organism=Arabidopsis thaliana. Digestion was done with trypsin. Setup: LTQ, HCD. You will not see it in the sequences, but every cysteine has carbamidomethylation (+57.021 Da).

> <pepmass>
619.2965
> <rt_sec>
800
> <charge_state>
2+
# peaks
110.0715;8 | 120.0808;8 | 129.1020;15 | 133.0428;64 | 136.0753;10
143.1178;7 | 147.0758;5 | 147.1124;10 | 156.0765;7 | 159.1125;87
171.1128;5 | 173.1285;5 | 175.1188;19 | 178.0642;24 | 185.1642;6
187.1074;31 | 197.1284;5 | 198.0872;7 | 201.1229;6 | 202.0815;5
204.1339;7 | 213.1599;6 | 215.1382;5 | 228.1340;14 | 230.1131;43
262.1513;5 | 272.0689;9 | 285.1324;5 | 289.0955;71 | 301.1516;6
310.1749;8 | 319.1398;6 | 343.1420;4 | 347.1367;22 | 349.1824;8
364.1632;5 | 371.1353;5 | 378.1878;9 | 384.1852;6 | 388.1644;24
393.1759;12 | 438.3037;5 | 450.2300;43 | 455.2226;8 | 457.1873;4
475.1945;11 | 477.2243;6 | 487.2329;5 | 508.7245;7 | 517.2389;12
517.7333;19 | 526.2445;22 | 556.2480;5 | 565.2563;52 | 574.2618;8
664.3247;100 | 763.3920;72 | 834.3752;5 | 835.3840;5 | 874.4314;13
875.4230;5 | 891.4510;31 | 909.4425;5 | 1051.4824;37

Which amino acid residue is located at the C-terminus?
Arginine, symbol R.

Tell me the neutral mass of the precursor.
1236.578 Da, found by subtracting 1.00728 from the m/z and multiplying the difference by 2.

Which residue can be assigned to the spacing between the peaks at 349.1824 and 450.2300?
Observed 101.0476, residue mass 101.0477, matched to threonine (T).

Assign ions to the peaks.
133.0428 is imm(C(cam)), 159.1125 is a2, 175.1188 is y1, 187.1074 is b2, 228.1340 is internal QV, 262.1513 is y2, 289.0955 is internal CQ, 319.1398 is a3, 347.1367 is b3, 349.1824 is y3, 388.1644 is internal VCQ, 450.2300 is y4, 457.1873 is b4-H2O, 475.1945 is b4, 487.2329 is internal VCQV, 517.2389 is y9-H2O²⁺, 517.7333 is y9-NH3²⁺, 526.2445 is y9²⁺, 556.2480 is b5-H2O, 565.2563 is y5, 574.2618 is b5, 664.3247 is y6, 763.3920 is y7, 874.4314 is y8-NH3, 891.4510 is y8, 1051.4824 is y9

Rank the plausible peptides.
SVCQVVDTSSR - 0.99

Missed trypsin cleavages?
The peptide contains none.

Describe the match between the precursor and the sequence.
Calculation gives m/z 619.2957, hence an error of +1.3 ppm.

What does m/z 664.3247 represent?
The identity of the m/z 664.3247 peak is y6: the last 6 residues (VDTSSR), charge 1+.

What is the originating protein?
Eukaryotic initiation factor 4A-III homolog (EIF4A3, Q94A52), residues 92 to 102 (shared; other genes: 5).